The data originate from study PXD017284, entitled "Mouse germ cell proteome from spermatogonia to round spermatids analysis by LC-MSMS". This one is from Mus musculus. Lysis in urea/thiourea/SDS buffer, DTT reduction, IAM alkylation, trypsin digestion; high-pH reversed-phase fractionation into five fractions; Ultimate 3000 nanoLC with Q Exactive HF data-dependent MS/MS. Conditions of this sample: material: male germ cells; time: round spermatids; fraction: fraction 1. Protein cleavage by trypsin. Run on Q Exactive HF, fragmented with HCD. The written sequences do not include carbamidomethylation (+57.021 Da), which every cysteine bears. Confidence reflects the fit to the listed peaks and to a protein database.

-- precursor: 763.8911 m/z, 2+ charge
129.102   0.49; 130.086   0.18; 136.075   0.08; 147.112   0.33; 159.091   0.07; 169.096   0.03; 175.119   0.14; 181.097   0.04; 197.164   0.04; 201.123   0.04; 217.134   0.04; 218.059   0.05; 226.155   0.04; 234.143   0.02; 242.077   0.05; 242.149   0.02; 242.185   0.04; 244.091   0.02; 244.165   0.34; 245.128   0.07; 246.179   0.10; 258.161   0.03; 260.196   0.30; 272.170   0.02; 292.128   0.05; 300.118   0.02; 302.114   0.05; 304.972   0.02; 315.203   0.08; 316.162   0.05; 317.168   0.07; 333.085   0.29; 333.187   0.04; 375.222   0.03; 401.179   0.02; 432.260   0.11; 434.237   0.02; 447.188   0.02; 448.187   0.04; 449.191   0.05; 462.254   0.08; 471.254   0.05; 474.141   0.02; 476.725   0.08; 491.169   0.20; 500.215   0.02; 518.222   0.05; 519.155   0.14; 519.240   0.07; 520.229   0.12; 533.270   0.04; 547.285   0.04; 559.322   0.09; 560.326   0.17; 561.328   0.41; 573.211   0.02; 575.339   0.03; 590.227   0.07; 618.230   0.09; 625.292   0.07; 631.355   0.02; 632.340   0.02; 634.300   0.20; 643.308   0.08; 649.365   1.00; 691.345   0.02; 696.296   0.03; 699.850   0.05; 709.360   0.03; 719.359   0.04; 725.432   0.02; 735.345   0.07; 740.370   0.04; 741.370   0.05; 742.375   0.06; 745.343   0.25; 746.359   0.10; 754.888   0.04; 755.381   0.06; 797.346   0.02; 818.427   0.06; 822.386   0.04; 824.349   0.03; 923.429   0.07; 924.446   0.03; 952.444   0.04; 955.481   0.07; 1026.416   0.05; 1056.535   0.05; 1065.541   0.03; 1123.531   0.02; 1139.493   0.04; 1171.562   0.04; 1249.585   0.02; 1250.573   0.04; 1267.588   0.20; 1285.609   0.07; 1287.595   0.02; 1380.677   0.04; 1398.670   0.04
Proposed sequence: KLNDTHNELSDIK, 0.99
Modifications: none
Chemical formula: C64H107N19O24
Theoretical neutral mass: 1525.7736 Da
Error: -3.9 ppm
Protein's organism: Mus musculus
Observed mass: 1525.768 Da
Marked peaks:
129.102 y1-H2O
147.112 y1
260.196 y2
1267.588 b11
634.300 b11(2+)
130.086 y1-NH3
476.725 b8(2+)
643.308 y11(2+)
462.254 y4
955.481 y8
625.292 b11-H2O(2+)
1285.609 y11
818.427 y7
755.381 p-NH3(2+)
1056.535 y9
471.254 b4
699.850 y12(2+)
242.185 b2
952.444 b8
754.888 p-H2O(2+)
533.270 b9(2+)
1171.562 y10
1380.677 b12
1398.670 y12
1250.573 b11-NH3
375.222 y3
709.360 b6
924.446 a8
575.339 y5
1065.541 b9
1249.585 b11-H2O
691.345 b6-H2O